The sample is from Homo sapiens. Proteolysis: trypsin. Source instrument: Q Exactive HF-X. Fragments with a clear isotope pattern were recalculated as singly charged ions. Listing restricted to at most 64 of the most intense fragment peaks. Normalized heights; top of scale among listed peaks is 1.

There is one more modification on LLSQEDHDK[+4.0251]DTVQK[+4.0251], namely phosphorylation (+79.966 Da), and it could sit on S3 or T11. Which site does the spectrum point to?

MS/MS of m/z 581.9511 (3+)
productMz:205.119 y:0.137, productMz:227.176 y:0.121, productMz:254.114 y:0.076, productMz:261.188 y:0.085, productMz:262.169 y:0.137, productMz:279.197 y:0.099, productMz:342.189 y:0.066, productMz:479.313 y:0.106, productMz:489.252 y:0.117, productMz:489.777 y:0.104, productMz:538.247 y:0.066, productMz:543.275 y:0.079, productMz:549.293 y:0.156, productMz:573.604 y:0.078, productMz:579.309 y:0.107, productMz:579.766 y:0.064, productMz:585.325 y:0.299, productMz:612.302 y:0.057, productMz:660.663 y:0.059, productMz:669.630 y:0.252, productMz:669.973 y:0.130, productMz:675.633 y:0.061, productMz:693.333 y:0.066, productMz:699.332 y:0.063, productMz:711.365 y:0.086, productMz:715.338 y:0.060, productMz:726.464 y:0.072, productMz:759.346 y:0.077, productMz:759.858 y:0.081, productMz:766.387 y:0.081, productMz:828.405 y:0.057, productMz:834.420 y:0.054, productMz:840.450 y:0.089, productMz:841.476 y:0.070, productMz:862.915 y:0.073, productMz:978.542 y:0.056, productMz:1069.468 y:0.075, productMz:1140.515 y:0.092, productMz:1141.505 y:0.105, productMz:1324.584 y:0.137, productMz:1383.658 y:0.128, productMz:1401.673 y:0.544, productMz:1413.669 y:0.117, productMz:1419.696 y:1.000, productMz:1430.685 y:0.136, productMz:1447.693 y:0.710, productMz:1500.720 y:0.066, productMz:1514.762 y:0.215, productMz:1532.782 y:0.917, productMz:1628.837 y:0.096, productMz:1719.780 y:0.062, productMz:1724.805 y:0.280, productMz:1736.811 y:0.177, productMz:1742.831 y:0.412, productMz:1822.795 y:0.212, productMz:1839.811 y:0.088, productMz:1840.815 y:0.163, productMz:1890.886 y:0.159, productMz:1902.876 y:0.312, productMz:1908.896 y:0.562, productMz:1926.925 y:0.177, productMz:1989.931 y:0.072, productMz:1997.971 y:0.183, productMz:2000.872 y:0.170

The location is S3: LLS[+79.9663]QEDHDK[+4.0251]DTVQK[+4.0251]. y4 at 479.313, y8(2+) at 489.777 and y6 at 726.464: consistent with S3, not with T11.

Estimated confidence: confident
Explained peaks:
| m/z | ion |
|---|---|
| 227.176 | b2 |
| 261.188 | y2-H2O |
| 262.169 | y2-NH3 |
| 279.197 | y2 |
| 479.313 | y4 |
| 489.777 | y8(2+) |
| 549.293 | precursor-H3PO4(3+) |
| 726.464 | y6 |
| 759.346 | y12(2+) |
| 841.476 | y7 |
| 978.542 | y8 |
| 1419.696 | y12-H3PO4 |
| 1532.782 | y13-H3PO4 |